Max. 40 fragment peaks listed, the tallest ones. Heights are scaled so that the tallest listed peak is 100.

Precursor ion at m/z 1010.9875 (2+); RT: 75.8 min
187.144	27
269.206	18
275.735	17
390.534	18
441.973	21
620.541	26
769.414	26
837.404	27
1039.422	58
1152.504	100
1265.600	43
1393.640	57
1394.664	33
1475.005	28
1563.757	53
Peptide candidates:
- TIDQGLQILADMEEAMSR (confidence 90%)
PTMs: none; Cleavages seen: 5 of 17; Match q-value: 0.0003; Protein: Alanine--tRNA ligase (alaS, B0MDQ1); Position in protein: 351-368; Taxon: Anaerostipes caccae; Measured neutral mass: 2019.960 Da; Order not fixed by the main ion series: T1-Q4, G5-L6, A10-R18
Ions assigned:
1039.422 y(9)
1152.504 y(10)
1265.600 y(11)
1393.640 y(12)
1563.757 y(14)
837.404 y(15)-H2O^2+
187.144 a(2)

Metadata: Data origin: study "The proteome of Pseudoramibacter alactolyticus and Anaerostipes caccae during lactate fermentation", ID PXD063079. Species in the dataset: Anaerostipes caccae and Pseudoramibacter alactolyticus. Sample conditions: material: cells; time: mid-exponential phase. Protease for the digest: trypsin. The measurements used Q Exactive as the mass spectrometer and HCD for fragmentation.